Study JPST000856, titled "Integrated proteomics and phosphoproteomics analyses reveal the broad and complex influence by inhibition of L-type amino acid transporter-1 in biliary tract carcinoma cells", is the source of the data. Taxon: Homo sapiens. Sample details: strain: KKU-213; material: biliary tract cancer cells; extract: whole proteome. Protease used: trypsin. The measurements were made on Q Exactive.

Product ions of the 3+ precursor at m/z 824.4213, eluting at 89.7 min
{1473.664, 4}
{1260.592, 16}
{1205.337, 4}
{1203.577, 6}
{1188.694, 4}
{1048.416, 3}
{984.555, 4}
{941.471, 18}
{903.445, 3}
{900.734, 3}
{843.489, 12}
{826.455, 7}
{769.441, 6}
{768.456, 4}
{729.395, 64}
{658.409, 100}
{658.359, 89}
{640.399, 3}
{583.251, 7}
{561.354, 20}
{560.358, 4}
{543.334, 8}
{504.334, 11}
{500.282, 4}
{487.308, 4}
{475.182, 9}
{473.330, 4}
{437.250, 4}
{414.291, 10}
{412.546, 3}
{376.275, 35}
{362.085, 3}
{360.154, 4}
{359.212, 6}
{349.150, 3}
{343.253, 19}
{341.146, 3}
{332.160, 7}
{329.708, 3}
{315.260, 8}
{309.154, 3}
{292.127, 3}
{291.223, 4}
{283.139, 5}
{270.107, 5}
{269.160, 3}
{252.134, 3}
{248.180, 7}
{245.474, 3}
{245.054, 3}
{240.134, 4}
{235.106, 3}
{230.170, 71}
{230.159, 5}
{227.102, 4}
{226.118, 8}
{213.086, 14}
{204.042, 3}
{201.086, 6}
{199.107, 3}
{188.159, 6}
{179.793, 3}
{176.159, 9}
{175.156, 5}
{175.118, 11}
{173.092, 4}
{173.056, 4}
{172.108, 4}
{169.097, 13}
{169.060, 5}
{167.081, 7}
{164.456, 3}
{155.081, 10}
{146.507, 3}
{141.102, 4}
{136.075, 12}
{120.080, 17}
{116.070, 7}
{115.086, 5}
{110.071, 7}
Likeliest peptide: (+229.16)-LAEDAPN(+0.98)FDGPAAEGQPGQK(+229.16), near certain
PTMs: a TMT 6/10/11-plex tag on the N-terminus, deamidation on N7 and a TMT 6/10/11-plex tag on K20 | Molecular formula: C102[13C]8H169N25[15N]2O37 | Calculated monoisotopic mass: 2470.2382 Da | Mass error: +1.6 ppm | Explained intensity: 75% | Bonds covered: 14 of 19 | Species: Homo sapiens
Explained peaks:
- y1 +K(+229.16), 376.275
- y2 +Q, 504.334
- y3 +G, 561.354
- y4 +P, 658.409
- y4^2, 329.708
- y6 +GQ, 843.489
- b1 +(+229.16)-L, 343.253
- b2 +A, 414.291
- b3 +E, 543.334
- b4 +D, 658.359
- b5 +A, 729.395
- b6 +P, 826.455
- b7 +N(+0.98), 941.471
- b9 +FD, 1203.577
- b10 +G, 1260.592
- y2-NH3, 487.308
- y4-H2O, 640.399
- y5-NH3, 769.441
- a1, 315.260
- internal AP-CO, 141.102
- internal GP, 155.081
- internal AP, 169.097
- internal DG, 173.056
- internal AE-CO, 173.092
- internal AE, 201.086
- internal PN(+0.98), 213.086
- internal QP, 226.118
- internal PAA, 240.134
- internal DGP, 270.107
- internal GQP, 283.139
- internal DGPA, 341.146
- internal PN(+0.98)F, 360.154
- internal PN(+0.98)FD, 475.182
- imm. F, 120.080
- cleaved tag, 230.170